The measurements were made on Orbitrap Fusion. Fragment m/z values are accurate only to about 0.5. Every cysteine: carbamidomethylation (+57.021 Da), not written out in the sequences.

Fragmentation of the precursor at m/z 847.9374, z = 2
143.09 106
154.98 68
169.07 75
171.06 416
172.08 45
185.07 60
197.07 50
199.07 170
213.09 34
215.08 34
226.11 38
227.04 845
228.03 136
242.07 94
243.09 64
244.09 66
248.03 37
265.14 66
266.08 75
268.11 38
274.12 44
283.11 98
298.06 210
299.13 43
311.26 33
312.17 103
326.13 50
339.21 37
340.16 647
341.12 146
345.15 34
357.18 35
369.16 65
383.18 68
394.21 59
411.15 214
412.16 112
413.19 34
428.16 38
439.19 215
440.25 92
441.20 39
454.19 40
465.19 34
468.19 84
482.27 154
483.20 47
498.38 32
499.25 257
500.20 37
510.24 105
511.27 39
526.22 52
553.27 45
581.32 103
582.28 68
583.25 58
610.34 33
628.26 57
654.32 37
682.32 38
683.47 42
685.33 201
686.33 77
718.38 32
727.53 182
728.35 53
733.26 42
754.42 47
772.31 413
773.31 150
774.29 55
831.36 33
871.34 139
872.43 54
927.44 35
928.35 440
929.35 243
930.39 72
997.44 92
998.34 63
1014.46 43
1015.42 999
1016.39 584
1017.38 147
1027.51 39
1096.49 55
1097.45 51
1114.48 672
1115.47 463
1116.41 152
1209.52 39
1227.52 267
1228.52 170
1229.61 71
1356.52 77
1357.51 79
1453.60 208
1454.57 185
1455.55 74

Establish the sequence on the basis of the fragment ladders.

Taking the precursor at m/z 847.9374 with its charge of 2+, we get a neutral mass of 1693.860 Da.

y ladder (C-terminus first), start = water + proton (19.018):
y? 154.98: +135.96 = an open gap
y? 283.11: +128.13 = K/Q
y? 412.16: +129.05 = E
y? 499.25: +87.09 = S
y? 628.26: +129.01 = E
y? 685.33: +57.07 = G
y? 772.31: +86.98 = S
y? 871.34: +99.03 = V
y? 928.35: +57.01 = G
y? 1015.42: +87.07 = S
y? 1114.48: +99.06 = V
y? 1227.52: +113.04 = L/I
y? 1453.60: +226.08 = a gap that may be E + P, or L/I + L/I (this step gives no order)
Subtracting the last y ion from MH+: 241.27 = a gap that may be K/Q + L/I (this step gives no order)

The b ions, taken from the N-terminus, build up from a proton (1.007):
b2 171.06: +170.05 = a gap that may be A + V, or G + L/I (this step gives no order)
b3 242.07: +71.01 = A
b4 339.21: +97.14 = P
b5 468.19: +128.98 = E
b6 581.32: +113.13 = L/I

Combined: <gap 170.05>APELVSGVSGESE(K/Q)<gap 135.96>. These steps give only the mass of each gap. L is written for L/I.

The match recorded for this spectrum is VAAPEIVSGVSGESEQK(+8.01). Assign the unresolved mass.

170.05 Da is VA, whose residues add up to 170.106.
135.96 Da is K(+8.01), whose residues add up to 136.109.
Peptide mass: 1693.861 Da (calculated).

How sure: 0.99
Fragment assignments: 1015.42 -> y10 | 1114.48 -> y11 | 1016.39 -> y10 isotope | 1115.47 -> y11 isotope | 928.35 -> y9 | 171.06 -> b2 | 772.31 -> y7 | 1227.52 -> y12 | 499.25 -> y4 | 929.35 -> y9 isotope | 1453.60 -> y14 | 685.33 -> y6 | 1454.57 -> y14 isotope | 727.53 -> y14++ | 1228.52 -> y12 isotope | 482.27 -> y4-NH3 | 773.31 -> y7 isotope | 871.34 -> y8 | 412.16 -> y3 | 143.09 -> a2 | 581.32 -> b6 | 283.11 -> y2 | 242.07 -> b3 | 997.44 -> y10-H2O | 468.19 -> b5 | 686.33 -> y6 isotope | 266.08 -> y2-NH3 | 154.98 -> y1 | 265.14 -> y2-H2O | 394.21 -> y3-H2O | 628.26 -> y5 | 1096.49 -> y11-H2O | 872.43 -> y8 isotope | 483.20 -> y4-NH3 isotope | 553.27 -> a6 | 1209.52 -> y12-H2O | 339.21 -> b4 | 500.20 -> y4 isotope | 413.19 -> y3 isotope